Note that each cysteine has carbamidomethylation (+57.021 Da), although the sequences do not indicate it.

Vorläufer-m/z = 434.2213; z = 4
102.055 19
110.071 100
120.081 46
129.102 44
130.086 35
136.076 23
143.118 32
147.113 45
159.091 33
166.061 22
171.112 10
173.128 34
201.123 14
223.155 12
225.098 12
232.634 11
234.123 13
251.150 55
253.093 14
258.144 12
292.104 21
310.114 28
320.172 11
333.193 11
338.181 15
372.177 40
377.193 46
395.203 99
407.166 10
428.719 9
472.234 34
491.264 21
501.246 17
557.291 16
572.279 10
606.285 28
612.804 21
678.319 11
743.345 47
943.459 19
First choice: IHSGPEGLSIHDGTWK
Conf.: very strong, 99%
PTMs: none; Mass error: +1.6 ppm; Share of listed intensity explained: 84%; Residues the ladder does not order: I1-H2, P5-E6, G13-T14
Annotation:
y1: 147.11
y2: 333.19
y4: 491.26
y5: 606.29
y6: 743.35
y6^2: 372.18
y7^2: 428.72
y8: 943.46
y8^2: 472.23
y10^2: 557.29
b2: 251.15
b3: 338.18
b4: 395.20
b7: 678.32
y1-H2O: 129.10
y1-NH3: 130.09
y11-H2O^2: 612.80
b3-H2O: 320.17
b4-H2O: 377.19
a2: 223.16
int GL-CO: 143.12
int GL: 171.11
int LS-CO: 173.13
int LS: 201.12
int HS: 225.10
int HD: 253.09
int GLS: 258.14
int HDG: 310.11
Imm-E: 102.06
Imm-H: 110.07
Imm-W: 159.09

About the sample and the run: Organism: Homo sapiens. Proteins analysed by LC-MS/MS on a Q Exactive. Tandem mass spectra were obtained by HCD.